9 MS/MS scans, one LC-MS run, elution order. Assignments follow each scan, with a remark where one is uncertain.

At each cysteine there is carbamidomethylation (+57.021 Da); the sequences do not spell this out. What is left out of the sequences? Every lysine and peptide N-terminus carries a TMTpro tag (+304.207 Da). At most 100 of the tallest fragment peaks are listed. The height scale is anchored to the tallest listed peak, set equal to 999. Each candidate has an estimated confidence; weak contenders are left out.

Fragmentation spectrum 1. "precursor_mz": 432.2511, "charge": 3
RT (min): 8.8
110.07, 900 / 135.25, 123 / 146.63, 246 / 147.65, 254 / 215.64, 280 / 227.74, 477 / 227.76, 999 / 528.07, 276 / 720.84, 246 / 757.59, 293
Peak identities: no ion series assigned
Sequence: no reliable match

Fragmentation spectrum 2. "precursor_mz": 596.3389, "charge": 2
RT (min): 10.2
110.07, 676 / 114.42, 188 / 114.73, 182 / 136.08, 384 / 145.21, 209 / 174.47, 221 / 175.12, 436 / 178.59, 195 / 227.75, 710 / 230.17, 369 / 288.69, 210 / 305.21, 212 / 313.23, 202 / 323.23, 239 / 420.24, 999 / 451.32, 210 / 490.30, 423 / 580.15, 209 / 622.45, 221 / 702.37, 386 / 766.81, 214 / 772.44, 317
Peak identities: no ion series assigned
Sequence: unassigned

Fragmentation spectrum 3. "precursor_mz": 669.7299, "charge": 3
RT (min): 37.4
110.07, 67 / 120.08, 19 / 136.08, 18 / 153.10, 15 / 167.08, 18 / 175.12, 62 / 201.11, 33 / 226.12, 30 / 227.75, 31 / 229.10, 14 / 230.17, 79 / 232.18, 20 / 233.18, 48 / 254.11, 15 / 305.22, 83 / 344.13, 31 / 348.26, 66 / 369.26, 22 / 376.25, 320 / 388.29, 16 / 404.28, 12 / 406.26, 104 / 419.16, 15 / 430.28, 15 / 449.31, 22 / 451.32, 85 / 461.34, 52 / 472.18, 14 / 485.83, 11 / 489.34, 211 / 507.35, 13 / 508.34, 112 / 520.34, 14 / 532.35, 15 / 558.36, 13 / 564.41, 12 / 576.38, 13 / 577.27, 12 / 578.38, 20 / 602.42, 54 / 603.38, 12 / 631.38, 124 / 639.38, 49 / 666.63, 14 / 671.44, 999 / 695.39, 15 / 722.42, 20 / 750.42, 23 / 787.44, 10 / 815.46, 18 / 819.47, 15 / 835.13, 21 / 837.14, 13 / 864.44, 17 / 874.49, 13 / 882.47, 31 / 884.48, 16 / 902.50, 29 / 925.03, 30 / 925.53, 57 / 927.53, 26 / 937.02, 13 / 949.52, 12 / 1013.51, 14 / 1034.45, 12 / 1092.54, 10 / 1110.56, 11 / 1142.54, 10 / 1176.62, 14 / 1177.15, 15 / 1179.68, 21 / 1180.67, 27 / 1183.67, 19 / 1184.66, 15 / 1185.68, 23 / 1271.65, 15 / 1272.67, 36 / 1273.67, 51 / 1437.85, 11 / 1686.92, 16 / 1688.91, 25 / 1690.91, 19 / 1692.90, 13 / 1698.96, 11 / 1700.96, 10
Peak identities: no ion series assigned
Sequence: no peptide assigned

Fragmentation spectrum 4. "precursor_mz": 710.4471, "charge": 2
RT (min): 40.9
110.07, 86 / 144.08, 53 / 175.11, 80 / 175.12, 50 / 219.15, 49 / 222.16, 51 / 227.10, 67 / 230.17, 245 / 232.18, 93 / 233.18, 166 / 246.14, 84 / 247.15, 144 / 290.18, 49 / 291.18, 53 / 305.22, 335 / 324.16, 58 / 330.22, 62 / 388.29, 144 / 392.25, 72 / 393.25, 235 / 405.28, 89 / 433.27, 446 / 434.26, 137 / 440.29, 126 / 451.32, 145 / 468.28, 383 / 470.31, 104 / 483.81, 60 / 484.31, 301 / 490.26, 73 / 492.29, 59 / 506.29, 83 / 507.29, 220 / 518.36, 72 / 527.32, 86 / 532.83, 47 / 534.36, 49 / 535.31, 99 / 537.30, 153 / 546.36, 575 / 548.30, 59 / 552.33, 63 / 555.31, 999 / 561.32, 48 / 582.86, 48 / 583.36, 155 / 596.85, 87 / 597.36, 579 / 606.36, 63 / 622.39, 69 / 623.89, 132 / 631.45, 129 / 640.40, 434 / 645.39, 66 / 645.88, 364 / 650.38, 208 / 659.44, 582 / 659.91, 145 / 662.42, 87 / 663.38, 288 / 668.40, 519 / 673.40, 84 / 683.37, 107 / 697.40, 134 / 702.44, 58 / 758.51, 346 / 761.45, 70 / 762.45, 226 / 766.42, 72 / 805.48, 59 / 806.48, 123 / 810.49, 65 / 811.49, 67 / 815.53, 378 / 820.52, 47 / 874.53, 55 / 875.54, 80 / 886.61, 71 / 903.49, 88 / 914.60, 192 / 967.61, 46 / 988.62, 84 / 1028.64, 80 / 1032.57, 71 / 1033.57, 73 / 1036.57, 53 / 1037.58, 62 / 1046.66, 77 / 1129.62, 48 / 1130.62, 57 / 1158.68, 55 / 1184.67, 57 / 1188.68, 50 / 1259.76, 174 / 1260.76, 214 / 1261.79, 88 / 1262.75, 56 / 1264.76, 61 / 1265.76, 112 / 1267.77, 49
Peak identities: no ion series assigned
Sequence: no reliable match

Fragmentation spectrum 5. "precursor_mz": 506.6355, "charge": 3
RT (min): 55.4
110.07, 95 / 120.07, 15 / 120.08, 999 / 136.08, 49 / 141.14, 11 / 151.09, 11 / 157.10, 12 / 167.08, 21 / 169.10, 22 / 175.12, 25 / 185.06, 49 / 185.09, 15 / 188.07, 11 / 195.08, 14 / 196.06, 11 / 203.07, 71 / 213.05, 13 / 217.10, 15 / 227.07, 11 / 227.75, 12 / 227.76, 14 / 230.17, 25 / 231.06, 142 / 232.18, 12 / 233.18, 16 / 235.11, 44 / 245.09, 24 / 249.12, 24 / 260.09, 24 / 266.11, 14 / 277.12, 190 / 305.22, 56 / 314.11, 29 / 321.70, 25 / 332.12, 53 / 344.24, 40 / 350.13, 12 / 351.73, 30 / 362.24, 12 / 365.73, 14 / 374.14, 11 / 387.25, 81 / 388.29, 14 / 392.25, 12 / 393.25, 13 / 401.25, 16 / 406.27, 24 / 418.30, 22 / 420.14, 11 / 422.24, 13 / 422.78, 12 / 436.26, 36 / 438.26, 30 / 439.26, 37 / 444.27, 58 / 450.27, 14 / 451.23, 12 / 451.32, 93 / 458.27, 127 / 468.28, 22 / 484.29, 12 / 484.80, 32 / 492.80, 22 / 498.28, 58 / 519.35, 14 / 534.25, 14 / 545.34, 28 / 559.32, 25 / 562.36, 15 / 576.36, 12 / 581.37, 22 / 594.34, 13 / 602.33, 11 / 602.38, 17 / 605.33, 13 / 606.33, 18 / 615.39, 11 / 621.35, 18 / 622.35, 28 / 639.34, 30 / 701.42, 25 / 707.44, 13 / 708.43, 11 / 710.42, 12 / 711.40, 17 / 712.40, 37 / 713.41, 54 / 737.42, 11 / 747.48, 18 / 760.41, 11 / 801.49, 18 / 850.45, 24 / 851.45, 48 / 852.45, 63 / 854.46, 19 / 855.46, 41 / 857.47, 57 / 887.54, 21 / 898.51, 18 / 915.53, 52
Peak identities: no ion series assigned
Sequence: no reliable match

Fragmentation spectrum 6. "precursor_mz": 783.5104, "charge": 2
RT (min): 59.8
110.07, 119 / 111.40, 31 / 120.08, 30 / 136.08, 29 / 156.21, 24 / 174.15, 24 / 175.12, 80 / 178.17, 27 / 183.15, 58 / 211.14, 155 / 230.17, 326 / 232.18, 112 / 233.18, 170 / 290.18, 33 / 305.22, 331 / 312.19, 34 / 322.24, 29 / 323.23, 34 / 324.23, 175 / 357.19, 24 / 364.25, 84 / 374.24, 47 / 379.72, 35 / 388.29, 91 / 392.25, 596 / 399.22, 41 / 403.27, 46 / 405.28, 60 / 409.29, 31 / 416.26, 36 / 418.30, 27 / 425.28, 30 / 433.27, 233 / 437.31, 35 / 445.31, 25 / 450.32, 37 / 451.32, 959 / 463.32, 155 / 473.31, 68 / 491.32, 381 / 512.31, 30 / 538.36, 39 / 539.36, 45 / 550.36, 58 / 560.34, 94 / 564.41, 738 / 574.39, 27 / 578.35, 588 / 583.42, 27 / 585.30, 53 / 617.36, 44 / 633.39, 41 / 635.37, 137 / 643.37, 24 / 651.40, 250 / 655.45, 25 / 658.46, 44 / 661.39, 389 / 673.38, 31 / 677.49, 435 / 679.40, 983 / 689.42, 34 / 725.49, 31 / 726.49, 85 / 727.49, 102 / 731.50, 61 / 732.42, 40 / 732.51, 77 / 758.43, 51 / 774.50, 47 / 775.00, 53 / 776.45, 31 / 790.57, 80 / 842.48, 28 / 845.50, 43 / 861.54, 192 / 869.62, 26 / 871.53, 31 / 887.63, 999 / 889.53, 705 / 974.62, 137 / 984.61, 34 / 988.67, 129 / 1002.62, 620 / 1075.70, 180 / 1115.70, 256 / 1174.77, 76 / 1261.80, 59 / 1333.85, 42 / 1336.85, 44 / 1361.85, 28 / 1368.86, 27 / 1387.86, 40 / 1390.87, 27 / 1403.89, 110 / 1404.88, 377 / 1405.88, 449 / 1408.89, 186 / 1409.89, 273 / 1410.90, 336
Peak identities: 451.32 -> y1 +K, 564.41 -> y2 +L, 677.49 -> y3 +I, 790.57 -> y4 +L, 1075.70 -> y6 +RE, 538.36 -> y6(2+), 1174.77 -> y7 +V, 392.25 -> b1 +S, 491.32 -> b2 +V, 776.45 -> b4 +RE, 889.53 -> b5 +L, 1002.62 -> b6 +I, 1115.70 -> b7 +L, 473.31 -> b2-18, 758.43 -> b4-18, 379.72 -> b4-18(2+), 871.53 -> b5-18, 984.61 -> b6-18, 364.25 -> a1, 463.32 -> a2, 861.54 -> a5, 974.62 -> a6, 774.50 -> p-18(2+), 775.00 -> p-17(2+)
Sequence: SVRELILK
Posterior probability: 45%

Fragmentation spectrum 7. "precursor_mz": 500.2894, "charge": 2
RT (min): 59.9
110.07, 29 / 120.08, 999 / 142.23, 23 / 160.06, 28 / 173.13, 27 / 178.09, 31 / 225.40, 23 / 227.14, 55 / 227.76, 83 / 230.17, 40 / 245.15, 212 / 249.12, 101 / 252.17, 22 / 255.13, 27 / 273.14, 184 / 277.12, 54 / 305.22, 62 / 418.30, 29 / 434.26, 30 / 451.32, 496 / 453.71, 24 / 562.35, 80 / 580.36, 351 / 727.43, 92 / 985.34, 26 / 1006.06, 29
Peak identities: no ion series assigned
Sequence: none found

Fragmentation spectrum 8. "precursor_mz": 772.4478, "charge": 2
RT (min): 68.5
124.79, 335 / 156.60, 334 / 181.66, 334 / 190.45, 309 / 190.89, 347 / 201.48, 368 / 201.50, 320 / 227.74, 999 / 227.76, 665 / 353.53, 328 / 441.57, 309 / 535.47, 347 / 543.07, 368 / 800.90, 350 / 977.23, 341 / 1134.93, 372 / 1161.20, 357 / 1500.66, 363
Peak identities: no ion series assigned
Sequence: no confident match

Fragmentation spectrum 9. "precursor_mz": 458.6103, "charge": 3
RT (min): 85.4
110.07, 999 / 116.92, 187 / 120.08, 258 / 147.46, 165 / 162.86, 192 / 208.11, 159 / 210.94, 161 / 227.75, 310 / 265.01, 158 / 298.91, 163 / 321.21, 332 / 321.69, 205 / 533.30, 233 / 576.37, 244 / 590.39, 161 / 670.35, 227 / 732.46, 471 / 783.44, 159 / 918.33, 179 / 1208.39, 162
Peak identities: no ion series assigned
Sequence: unknown

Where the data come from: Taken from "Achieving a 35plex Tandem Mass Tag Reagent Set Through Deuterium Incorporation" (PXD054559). The analysed material came from Homo sapiens. Sample conditions: material: cells. Digested with trypsin. Fragmentation method: HCD.